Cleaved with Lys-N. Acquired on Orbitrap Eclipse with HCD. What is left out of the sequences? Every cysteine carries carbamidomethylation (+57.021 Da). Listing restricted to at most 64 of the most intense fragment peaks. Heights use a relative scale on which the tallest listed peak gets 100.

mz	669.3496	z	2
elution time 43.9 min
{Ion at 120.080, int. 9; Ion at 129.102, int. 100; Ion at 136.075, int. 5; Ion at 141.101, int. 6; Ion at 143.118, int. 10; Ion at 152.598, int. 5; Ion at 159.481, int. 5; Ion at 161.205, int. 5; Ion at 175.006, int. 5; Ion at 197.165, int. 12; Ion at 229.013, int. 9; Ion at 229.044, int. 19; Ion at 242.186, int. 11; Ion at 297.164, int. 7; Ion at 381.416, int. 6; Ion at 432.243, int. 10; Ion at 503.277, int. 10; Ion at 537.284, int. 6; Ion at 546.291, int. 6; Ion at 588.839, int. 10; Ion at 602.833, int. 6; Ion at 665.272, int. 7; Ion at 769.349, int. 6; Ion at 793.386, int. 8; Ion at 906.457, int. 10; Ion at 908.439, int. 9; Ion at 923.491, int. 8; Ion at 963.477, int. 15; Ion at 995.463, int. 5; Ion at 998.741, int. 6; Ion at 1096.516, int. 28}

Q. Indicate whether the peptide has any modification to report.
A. No reportable modification.

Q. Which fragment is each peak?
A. y(4)+ 432.243, y(5)+ +A 503.277, y(8)+ +FEE 908.439, y(9)+ +S 995.463, y(10)+ +T 1096.516, b(2)+ +KI 242.186, b(8)+ 906.457, b(10)++ +KG 546.291, b(11)++ +L 602.833, b(10)-H2O++ 537.284, Imm-F 120.080

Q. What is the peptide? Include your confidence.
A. KITSFEEAKGLD - almost certain

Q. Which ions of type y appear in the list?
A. y4, y5, y8, y9 and y10.

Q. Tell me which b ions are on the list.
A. b2, b8, b10 and b11.

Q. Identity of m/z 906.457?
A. At m/z 906.457 the ion is b(8)+, which denotes the first 8 residues (KITSFEEA), charge 1+.